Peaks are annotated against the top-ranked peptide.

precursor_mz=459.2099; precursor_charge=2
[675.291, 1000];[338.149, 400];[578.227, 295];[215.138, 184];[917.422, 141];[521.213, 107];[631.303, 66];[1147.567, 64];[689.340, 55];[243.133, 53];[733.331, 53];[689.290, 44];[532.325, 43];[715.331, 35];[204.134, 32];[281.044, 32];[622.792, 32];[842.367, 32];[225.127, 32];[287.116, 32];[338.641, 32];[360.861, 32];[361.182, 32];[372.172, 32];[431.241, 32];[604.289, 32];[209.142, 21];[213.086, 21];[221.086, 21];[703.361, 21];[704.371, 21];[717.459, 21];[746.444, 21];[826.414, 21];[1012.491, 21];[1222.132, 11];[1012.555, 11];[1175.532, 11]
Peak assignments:
361.182 y3
521.213 y4
578.227 y5
675.291 y6
338.149 y6^2
243.133 b2
225.127 b2-H2O
215.138 a2
Possible sequences:
1. ELPGC[Carbamidomethyl]EGR (confidence 98%)
Mods: carbamidomethylation on C5 | Formula: C36H60N12O14S | Intensity explained: 67% | Bonds covered: 4 of 7 | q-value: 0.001 | Precursor neutral mass: 916.405 Da | Residues the ladder does not order: E1-L2, E6-R8

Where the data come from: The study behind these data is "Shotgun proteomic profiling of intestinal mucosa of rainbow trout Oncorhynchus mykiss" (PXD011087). Sample organism: Oncorhynchus mykiss. Posterior intestinal mucosa scraped, pooled from 3 fish, lysed in urea/thiourea/CHAPS buffer, FASP digestion with trypsin/Lys-C, iRT peptides spiked; microflow C18 LC on TripleTOF 5600+, information-dependent acquisition (Top-40) for library, SWATH for quantification. Conditions of this sample: material: posterior intestinal mucosa; treatment: Yersinia ruckeri biotype 2 (A7959-11) bath exposure; time: 3 days post exposure; extract: FASP tryptic digest. The enzyme used for digestion was trypsin. The instrument was TripleTOF 5600.